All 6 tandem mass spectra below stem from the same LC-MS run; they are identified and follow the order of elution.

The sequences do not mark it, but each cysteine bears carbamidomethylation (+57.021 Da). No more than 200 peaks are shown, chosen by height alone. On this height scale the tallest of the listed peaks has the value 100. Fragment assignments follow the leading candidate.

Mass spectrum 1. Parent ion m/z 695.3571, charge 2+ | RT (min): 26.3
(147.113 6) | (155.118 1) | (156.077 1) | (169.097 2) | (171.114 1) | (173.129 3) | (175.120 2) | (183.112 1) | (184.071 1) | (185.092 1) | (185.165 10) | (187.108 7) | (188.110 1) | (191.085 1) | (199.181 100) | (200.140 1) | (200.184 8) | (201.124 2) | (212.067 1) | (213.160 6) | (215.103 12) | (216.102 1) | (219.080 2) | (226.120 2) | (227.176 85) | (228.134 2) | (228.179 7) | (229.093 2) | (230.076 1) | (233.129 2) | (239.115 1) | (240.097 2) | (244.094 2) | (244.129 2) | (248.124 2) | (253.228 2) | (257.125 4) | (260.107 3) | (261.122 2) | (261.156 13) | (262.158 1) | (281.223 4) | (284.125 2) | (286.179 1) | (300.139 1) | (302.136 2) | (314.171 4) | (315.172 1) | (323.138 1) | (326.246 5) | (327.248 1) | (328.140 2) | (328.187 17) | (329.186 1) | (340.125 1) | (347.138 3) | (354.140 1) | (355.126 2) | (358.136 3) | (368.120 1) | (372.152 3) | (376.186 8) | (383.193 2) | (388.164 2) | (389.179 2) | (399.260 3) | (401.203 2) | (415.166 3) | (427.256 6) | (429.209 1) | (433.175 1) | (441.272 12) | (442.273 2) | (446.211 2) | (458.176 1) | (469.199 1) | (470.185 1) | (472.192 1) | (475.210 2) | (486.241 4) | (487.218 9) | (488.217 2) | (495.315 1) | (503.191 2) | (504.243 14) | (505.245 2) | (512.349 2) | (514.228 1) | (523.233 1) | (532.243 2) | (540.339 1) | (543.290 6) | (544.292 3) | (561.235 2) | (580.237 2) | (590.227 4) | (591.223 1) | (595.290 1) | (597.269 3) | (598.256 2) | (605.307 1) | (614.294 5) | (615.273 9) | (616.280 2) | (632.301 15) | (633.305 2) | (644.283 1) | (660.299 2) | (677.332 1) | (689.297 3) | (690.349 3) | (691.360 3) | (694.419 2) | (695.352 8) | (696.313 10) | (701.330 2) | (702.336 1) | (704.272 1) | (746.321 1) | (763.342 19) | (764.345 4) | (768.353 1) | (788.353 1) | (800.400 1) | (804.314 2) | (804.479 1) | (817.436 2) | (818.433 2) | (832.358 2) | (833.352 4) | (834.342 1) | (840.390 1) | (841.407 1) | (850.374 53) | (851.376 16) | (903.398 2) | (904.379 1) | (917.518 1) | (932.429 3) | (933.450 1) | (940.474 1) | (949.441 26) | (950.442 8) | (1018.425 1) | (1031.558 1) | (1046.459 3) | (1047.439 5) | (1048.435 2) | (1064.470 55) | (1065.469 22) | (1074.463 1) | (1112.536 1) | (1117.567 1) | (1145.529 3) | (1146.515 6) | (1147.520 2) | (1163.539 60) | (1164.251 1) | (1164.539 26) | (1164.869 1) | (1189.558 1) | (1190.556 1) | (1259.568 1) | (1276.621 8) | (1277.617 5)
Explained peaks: 147.113 y1 +K, 261.156 y2 +N, 376.186 y3 +D, 504.243 y4 +Q, 632.301 y5 +Q, 763.342 y6 +M, 850.374 y7 +S, 949.441 y8 +V, 1064.470 y9 +D, 1163.539 y10 +V, 1276.621 y11 +L, 227.176 b2 +IL, 326.246 b3 +V, 441.272 b4 +D, 540.339 b5 +V, 244.129 y2-NH3, 487.218 y4-NH3, 614.294 y5-H2O, 615.273 y5-NH3, 746.321 y6-NH3, 832.358 y7-H2O, 833.352 y7-NH3, 1046.459 y9-H2O, 1047.439 y9-NH3, 1145.529 y10-H2O, 1146.515 y10-NH3, 1112.536 b10-NH3, 199.181 a2, 512.349 a5, 695.352 parent^2, 169.097 internal VS-H2O, 185.165 internal LV-CO, 187.108 internal VS, 191.085 internal SM-CO, 213.160 internal LV, 215.103 internal VD, 219.080 internal SM, 230.076 internal DN, 244.094 internal QD, 257.125 internal QQ, 260.107 internal MQ, 284.125 internal DVS-H2O, 302.136 internal DVS, 314.171 internal VDV, 328.187 internal LVD, 347.138 internal SMQ, 358.136 internal QDN, 372.152 internal QQD, 388.164 internal MQQ, 401.203 internal VDVS, 427.256 internal LVDV, 433.175 internal DVSM, 446.211 internal VSMQ, 503.191 internal MQQD, 188.110 internal VS 13C, 200.184 a2 13C, 228.179 b2 13C, 262.158 y2 13C, 315.172 internal VDV 13C, 327.248 b3 13C, 442.273 b4 13C, 488.217 y4-NH3 13C, 505.245 y4 13C, 616.280 y5-NH3 13C, 633.305 y5 13C, 764.345 y6 13C, 851.376 y7 13C, 950.442 y8 13C, 1048.435 y9-NH3 13C, 1065.469 y9 13C, 1147.520 y10-NH3 13C, 1164.539 y10 13C, 1277.617 y11 13C
Candidates:
1. ILVDVSMQQDNK | 0.99

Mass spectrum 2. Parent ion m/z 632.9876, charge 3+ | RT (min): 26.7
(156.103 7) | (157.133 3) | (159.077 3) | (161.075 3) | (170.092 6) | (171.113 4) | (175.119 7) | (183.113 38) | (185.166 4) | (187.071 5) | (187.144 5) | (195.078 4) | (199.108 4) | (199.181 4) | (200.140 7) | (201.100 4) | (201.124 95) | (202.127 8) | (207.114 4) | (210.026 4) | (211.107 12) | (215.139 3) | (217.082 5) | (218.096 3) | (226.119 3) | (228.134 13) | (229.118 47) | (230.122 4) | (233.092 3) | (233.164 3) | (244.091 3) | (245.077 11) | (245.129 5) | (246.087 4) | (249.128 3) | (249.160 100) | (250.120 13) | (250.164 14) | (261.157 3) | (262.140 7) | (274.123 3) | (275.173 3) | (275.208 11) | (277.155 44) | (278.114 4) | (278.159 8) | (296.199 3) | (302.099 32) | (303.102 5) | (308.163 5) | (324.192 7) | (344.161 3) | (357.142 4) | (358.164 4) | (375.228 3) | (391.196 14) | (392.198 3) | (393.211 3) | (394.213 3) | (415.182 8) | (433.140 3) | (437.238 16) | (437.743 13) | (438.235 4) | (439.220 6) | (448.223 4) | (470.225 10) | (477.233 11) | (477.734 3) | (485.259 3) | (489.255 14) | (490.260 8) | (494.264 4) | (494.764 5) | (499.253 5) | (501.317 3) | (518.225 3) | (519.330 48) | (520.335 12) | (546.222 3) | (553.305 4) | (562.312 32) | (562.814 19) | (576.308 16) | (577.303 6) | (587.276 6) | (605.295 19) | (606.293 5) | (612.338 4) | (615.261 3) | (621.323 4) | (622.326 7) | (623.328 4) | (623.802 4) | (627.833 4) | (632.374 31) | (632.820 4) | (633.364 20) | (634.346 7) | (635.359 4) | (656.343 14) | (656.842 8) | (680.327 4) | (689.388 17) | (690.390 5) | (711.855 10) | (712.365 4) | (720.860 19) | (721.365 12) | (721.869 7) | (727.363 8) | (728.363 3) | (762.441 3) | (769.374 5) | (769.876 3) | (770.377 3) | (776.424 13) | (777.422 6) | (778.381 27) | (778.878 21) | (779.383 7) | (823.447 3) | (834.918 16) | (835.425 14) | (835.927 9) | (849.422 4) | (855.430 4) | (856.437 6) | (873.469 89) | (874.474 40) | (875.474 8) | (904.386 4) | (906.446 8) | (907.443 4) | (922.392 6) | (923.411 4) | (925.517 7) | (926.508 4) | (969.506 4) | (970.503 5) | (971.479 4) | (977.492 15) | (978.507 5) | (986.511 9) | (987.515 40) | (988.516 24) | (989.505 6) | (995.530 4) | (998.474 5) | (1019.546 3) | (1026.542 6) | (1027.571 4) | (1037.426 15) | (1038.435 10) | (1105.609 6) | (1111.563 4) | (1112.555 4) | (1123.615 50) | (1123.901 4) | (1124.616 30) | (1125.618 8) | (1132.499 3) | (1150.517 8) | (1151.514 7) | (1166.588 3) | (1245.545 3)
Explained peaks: 275.208 y2 +KK, 519.330 y4 +PF, 925.517 y7 +YKD, 1123.615 y9 +PT, 562.312 y9^2, 627.833 y10^2 +M, 656.343 y11^2 +G, 720.860 y12^2 +E, 778.381 y13^2 +D, 834.918 y14^2 +L, 229.118 b2 +EV, 501.317 y4-H2O, 1105.609 y9-H2O, 553.305 y9-H2O^2, 711.855 y12-H2O^2, 769.374 y13-H2O^2, 211.107 b2-H2O, 324.192 b3-H2O, 439.220 b4-H2O, 201.124 a2, 302.099 internal DEG, 358.164 internal LDE, 393.211 internal TYK, 415.182 internal LDEG, 433.140 internal DEGM, 605.295 internal PTYKD, 202.127 a2 13C, 230.122 b2 13C, 303.102 internal DEG 13C, 520.335 y4 13C, 562.814 y9^2 13C, 656.842 y11^2 13C, 721.365 y12^2 13C, 721.869 y12^2 13C2, 769.876 y13-H2O^2 13C, 770.377 y13-H2O^2 13C2, 778.878 y13^2 13C, 779.383 y13^2 13C2, 835.425 y14^2 13C, 835.927 y14^2 13C2, 1124.616 y9 13C, 1125.618 y9 13C2
Candidates:
1. EVLDEGMPTYKDPFKK | 0.99
Probably mixed in: YLNPSLSNLDK, charge 2, m/z 632.34; its peaks: 262.140 y2, 277.155 b2, 391.196 b3, 689.388 y6, 873.469 y8, 987.515 y9

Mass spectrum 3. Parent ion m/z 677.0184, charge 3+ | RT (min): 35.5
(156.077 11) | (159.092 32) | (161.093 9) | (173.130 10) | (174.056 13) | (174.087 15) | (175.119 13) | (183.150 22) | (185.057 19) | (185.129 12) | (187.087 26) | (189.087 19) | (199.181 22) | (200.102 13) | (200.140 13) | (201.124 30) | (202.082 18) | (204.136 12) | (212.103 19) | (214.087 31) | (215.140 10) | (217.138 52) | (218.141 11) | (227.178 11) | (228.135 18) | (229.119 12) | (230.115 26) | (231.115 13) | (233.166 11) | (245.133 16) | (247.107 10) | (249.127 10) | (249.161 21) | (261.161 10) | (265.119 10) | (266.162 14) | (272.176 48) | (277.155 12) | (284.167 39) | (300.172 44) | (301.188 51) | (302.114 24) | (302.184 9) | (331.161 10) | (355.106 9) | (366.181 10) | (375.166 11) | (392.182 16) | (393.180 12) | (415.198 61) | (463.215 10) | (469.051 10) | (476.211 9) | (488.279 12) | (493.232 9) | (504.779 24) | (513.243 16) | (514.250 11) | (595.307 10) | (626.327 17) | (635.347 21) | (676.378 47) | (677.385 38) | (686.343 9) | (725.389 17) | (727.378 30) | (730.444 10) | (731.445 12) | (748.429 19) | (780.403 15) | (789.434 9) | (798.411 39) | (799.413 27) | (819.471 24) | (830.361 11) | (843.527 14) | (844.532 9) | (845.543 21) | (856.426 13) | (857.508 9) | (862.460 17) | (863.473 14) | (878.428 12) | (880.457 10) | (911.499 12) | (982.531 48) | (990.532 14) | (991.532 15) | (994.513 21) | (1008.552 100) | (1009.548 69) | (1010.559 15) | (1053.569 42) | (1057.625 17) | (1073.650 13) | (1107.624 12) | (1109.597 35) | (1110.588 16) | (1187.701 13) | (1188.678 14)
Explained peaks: 200.102 y3^2 +DHK, 513.243 y4 +N, 626.327 y5 +L, 727.378 y6 +T, 798.411 y7 +A, 911.499 y8 +I, 1008.552 y9 +P, 504.779 y9^2, 1109.597 y10 +T, 300.172 b2 +LW, 415.198 b3 +D, 266.162 y2-H2O, 780.403 y7-H2O, 990.532 y9-H2O, 991.532 y9-NH3, 272.176 a2, 331.161 internal TQT, 375.166 internal YTQ-H2O, 392.182 internal DIY, 393.180 internal YTQ, 493.232 internal DIYT, 159.092 W immonium, 799.413 y7 13C, 1009.548 y9 13C, 1010.559 y9 13C2
Candidates:
1. LWDIYTQTPIATLNDHK | 0.99

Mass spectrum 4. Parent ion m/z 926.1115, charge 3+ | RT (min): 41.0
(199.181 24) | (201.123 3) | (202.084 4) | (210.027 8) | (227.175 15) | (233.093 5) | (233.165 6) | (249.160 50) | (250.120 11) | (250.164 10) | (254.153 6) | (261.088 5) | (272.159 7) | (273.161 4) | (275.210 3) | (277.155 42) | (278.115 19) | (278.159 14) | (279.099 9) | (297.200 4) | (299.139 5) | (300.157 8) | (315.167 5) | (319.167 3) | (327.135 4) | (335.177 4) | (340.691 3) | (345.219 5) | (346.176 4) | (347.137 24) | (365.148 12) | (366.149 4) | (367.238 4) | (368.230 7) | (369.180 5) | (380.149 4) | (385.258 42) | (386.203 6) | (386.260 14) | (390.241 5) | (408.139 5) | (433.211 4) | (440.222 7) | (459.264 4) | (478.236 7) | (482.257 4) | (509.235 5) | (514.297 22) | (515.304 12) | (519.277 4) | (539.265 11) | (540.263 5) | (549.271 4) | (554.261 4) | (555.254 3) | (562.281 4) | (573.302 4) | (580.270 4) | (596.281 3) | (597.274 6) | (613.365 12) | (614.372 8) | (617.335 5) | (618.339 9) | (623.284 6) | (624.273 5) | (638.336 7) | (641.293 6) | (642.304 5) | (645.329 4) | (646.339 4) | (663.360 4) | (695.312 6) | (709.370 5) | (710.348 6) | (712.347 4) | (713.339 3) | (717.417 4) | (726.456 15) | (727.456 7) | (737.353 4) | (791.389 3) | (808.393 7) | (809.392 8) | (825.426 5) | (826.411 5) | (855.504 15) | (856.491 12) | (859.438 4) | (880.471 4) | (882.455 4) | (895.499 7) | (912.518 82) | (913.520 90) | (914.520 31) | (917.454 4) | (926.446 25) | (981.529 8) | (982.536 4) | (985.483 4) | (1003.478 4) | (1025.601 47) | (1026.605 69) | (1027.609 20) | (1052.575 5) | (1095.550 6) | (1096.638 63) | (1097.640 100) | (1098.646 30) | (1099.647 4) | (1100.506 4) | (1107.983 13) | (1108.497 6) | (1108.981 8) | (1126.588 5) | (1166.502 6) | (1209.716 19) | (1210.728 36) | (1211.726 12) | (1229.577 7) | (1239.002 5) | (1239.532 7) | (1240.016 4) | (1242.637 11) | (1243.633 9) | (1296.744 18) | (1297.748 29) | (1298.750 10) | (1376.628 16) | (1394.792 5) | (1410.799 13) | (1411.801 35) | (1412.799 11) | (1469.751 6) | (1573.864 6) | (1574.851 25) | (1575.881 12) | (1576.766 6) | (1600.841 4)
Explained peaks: 275.210 y2 +KK, 519.277 y4 +ED, 618.339 y5 +V, 717.417 y6 +V, 880.471 y7 +Y, 981.529 y8 +T, 1095.550 y9 +N, 1242.637 y10 +F, 1469.751 y12 +NI, 227.175 b2 +LL, 390.241 b3 +Y, 482.257 y8-H2O^2, 199.181 a2, 982.536 y8 13C, 1243.633 y10 13C
Candidates:
1. LLYDEYDYTMNIFNTYVVEDKK | 0.90
Probably mixed in: LYYNSLALGELVEPIR, charge 2, m/z 925.51; its peaks: 277.155 b2, 385.258 y3, 514.297 y4, 554.261 b4, 613.365 y5, 641.293 b5, 726.456 y6, 912.518 y8, 1025.601 y9, 1096.638 y10, 1209.716 y11, 1296.744 y12, 1410.799 y13, 1573.864 y14

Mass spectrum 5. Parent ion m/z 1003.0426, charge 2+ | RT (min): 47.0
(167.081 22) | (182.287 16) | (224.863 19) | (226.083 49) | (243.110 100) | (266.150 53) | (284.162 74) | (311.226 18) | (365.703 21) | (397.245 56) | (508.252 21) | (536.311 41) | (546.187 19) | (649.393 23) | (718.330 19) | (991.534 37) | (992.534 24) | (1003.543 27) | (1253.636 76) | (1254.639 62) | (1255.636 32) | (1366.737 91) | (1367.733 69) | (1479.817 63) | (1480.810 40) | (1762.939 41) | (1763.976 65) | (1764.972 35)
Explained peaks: 536.311 y4, 649.393 y5 +L, 991.534 y8 +NID, 1253.636 y10 +FD, 1366.737 y11 +I, 1479.817 y12 +I, 1762.939 y15 +PSV, 243.110 b2 +NQ, 226.083 b2-NH3, 508.252 b5-H2O, 266.150 internal PSV-H2O, 284.162 internal PSV, 397.245 internal PSVI, 992.534 y8 13C, 1254.639 y10 13C, 1255.636 y10 13C2, 1367.733 y11 13C, 1480.810 y12 13C
Candidates:
1. NQPSVIIFDNIDLFLEK | 0.90

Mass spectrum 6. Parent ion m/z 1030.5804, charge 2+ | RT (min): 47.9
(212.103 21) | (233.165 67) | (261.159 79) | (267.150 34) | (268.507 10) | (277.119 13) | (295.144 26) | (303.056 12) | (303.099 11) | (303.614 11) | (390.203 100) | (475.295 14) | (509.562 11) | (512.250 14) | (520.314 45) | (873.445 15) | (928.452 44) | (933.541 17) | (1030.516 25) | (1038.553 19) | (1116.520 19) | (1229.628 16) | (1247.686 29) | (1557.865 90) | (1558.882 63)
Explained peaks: 520.314 y4, 933.541 y8, 1557.865 y14, 261.159 b2 +FI, 390.203 b3 +E, 233.165 a2, 212.103 internal PN, 512.250 internal PNVSN
Candidates:
1. FIEIPNVSNILSNVPYLK | 0.90

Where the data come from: Experimental condition: organism: Plasmodium falciparum; strain: NF54; extract: streptavidin pull-down of biotinylated proteins; method: nanoLC-MS/MS Orbitrap Exploris 480 DDA positive mode. Digestion of the proteins employed trypsin. The experiment used HCD for fragmentation.